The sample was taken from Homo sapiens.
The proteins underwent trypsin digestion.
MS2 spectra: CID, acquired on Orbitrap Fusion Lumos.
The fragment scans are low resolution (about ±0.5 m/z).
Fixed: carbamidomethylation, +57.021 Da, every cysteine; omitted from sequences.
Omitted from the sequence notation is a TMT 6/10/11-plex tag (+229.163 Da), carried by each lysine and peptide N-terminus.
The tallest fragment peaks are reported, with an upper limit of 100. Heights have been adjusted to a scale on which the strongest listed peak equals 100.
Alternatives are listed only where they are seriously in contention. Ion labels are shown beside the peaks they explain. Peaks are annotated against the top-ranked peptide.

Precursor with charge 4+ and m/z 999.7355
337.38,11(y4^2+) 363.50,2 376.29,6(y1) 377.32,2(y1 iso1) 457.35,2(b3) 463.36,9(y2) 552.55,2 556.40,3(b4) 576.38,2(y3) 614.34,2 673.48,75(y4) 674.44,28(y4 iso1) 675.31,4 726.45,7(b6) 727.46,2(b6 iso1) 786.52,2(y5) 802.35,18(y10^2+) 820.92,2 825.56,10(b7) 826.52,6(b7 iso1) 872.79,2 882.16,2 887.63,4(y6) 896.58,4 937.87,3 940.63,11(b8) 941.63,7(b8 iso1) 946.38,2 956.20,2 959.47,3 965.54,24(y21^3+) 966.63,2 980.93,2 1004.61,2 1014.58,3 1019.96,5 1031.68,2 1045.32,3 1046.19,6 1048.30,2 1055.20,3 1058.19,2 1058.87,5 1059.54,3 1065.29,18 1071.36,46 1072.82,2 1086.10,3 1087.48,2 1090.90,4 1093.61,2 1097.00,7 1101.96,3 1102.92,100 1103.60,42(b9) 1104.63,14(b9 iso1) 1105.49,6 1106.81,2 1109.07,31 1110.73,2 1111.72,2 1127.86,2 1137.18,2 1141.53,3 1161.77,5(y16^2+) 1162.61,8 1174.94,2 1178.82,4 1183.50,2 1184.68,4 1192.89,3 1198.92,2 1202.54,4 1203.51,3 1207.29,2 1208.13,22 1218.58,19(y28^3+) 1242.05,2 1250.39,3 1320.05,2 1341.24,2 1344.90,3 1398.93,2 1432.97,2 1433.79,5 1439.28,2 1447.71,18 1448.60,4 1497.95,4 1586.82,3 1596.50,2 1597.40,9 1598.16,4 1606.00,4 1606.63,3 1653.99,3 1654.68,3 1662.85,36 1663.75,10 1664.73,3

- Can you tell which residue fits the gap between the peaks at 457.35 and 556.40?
  The step is 99.05; valine (V) has residue mass 99.07 and matches it.

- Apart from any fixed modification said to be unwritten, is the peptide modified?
  No.

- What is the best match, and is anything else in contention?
  GGLVGLVDYPDDDEDDDEDEDKEDTLPLSK
Chance of being right: 99%